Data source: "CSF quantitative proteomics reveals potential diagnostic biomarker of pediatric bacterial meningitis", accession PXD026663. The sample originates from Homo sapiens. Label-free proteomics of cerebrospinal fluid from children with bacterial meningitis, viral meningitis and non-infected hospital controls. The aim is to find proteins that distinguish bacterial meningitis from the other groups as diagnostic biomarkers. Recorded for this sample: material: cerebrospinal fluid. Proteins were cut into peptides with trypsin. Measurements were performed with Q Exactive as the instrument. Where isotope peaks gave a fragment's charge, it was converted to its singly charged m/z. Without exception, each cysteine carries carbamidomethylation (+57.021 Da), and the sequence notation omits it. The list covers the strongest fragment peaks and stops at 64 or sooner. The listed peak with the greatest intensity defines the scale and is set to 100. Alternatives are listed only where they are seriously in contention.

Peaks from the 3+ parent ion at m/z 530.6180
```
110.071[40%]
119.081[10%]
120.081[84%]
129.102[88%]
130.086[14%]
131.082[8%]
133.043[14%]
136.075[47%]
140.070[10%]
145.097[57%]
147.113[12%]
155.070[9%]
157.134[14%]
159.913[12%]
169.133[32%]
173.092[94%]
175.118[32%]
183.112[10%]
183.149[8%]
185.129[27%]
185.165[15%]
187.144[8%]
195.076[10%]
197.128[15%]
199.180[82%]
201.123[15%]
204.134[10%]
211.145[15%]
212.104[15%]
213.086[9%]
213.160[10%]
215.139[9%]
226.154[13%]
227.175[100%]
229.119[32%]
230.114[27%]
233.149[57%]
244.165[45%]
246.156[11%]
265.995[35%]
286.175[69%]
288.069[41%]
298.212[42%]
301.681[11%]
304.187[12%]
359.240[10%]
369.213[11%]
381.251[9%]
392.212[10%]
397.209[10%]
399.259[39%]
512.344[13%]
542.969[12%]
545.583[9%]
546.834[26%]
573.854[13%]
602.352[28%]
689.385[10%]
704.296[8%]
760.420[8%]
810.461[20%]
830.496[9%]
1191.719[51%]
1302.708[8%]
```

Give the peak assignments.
[(147.11, "y1"), (204.13, "y2"), (392.21, "y4"), (602.35, "y6"), (301.68, "y6(2+)"), (689.39, "y7"), (760.42, "y8"), (1302.71, "y14"), (173.09, "b2"), (129.10, "y1-18"), (130.09, "y1-17"), (145.10, "a2")]

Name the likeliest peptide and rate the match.
TADTAVTGLASPLSTGK
ID confidence: almost certain, 99%

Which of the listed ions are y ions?
y1, y2, y4, y6, y7, y8 and y14.

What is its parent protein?
Collagen alpha-1(XV) chain (COL15A1, P39059), residues 1344 to 1360.